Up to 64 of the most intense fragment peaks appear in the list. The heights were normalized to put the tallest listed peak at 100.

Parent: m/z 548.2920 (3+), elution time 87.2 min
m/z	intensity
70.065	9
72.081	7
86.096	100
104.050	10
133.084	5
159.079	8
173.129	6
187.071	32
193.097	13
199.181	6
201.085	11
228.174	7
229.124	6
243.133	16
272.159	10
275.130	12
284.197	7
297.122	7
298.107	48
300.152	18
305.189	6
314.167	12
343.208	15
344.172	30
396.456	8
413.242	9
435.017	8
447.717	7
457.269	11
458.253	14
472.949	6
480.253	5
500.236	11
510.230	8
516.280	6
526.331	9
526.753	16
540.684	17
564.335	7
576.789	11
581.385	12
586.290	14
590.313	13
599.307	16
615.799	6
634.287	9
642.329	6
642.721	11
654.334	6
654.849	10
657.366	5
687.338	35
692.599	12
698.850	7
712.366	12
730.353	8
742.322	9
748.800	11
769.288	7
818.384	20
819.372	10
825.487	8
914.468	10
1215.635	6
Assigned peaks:
mz,ion
343.208,y3 +PAR
586.290,y5 +EN
687.338,y6 +T
344.172,y6++
818.384,y7 +M
187.071,b2 +DA
300.152,b3 +I
500.236,b5 +EA
599.307,b6 +V
825.487,b8 +LL
159.079,a2
272.159,a3
201.085,int(EA)
243.133,int(IE)
284.197,int(AVL)
413.242,int(IEAV)
70.065,immonium P
72.081,immonium V
86.096,immonium L/I
104.050,immonium M
Rank 1: DAIEAVLLMTENPAR
Est. probability: 90%
Formula: C70H119N19O24S
Monoisotopic mass: 1641.8396 Da
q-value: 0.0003
Source protein: UDP-glucuronate decarboxylase (L484_014097, W9RBY6)
Observed mass: 1641.854 Da
Order taken from the database: D1-A2, E4-A5, E11-N12, P13-R15

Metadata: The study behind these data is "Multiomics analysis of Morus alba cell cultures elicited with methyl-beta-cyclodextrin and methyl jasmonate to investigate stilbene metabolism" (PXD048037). Biological source: Morus alba. The sample: material: suspension culture cells; extract: total protein, phenol extraction, tryptic digest; time: 24 h. Cleaved with trypsin. Acquisition details: instrument 6550 iFunnel Q-TOF LC/MS, fragmentation CID.